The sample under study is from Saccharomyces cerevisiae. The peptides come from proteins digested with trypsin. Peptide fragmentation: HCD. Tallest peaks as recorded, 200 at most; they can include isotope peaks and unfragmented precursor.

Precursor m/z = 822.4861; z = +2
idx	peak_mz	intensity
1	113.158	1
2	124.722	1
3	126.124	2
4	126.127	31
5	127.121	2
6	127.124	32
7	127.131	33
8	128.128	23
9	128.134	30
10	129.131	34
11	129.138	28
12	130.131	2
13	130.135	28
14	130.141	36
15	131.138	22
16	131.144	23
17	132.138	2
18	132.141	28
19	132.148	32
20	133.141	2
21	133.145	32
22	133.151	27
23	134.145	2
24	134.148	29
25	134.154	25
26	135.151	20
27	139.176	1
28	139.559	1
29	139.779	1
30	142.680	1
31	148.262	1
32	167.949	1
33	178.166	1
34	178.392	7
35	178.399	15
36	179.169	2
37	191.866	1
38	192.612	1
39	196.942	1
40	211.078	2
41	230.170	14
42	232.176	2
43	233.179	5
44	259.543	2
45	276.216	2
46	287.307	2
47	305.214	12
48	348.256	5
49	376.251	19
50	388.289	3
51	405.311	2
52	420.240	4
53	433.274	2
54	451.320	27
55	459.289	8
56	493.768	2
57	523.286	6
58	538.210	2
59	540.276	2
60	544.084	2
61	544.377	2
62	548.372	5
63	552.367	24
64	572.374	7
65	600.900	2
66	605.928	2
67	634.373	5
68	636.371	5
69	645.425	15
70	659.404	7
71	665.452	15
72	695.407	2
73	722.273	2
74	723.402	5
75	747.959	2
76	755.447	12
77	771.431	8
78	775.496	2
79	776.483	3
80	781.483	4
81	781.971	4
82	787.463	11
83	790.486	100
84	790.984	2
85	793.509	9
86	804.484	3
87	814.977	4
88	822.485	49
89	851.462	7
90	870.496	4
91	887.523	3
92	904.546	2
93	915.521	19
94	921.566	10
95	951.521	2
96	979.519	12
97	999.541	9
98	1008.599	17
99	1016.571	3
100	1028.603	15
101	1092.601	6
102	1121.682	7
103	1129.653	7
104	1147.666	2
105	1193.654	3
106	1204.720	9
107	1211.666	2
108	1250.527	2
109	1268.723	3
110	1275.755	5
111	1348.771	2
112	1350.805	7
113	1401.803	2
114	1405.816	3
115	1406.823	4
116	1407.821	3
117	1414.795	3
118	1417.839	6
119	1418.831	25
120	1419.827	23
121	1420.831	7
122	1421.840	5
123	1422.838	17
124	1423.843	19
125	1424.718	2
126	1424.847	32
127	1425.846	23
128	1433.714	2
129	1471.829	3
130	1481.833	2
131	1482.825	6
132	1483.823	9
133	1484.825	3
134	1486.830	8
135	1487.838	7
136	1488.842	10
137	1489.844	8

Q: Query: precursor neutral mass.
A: 1642.958 Da, from (m/z − 1.00728) × 2.

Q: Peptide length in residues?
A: A total of 9 residues.

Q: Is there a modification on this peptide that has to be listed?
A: Yes, specifically a TMTpro tag on the N-terminus, oxidation on M2 and a TMTpro tag on K9.

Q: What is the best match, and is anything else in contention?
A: [TMTpro]-AM[Oxidation]LSQQITK[TMTpro]
Chance of being right: 0.99

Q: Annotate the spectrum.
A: {"451.320": "y1+", "552.367": "y2+", "665.452": "y3+", "793.509": "y4+", "921.566": "y5+", "1008.599": "y6+", "1121.682": "y7+", "1268.723": "y8+", "376.251": "b1+", "523.286": "b2+", "636.371": "b3+", "723.402": "b4+", "851.462": "b5+", "979.519": "b6+", "1092.601": "b7+", "1193.654": "b8+", "775.496": "y4-H2O+", "776.483": "y4-NH3+", "904.546": "y5-NH3+", "1204.720": "y8-CH4SO+", "459.289": "b2-CH4SO+", "572.374": "b3-CH4SO+", "659.404": "b4-CH4SO+", "787.463": "b5-CH4SO+", "915.521": "b6-CH4SO+", "1028.603": "b7-CH4SO+", "1129.653": "b8-CH4SO+", "348.256": "a1+", "695.407": "a4+", "951.521": "a6+", "790.486": "p-CH4SO++", "822.485": "p++", "305.214": "tag ion", "126.124": "reporter ion", "126.127": "reporter ion", "127.121": "reporter ion", "127.124": "reporter ion", "127.131": "reporter ion", "128.128": "reporter ion", "128.134": "reporter ion", "129.131": "reporter ion", "129.138": "reporter ion", "130.131": "reporter ion", "130.135": "reporter ion", "130.141": "reporter ion", "131.138": "reporter ion", "131.144": "reporter ion", "132.138": "reporter ion", "132.141": "reporter ion", "132.148": "reporter ion", "133.141": "reporter ion", "133.145": "reporter ion", "133.151": "reporter ion", "134.145": "reporter ion", "134.148": "reporter ion", "134.154": "reporter ion", "135.151": "reporter ion", "790.984": "p-CH4SO++ iso1"}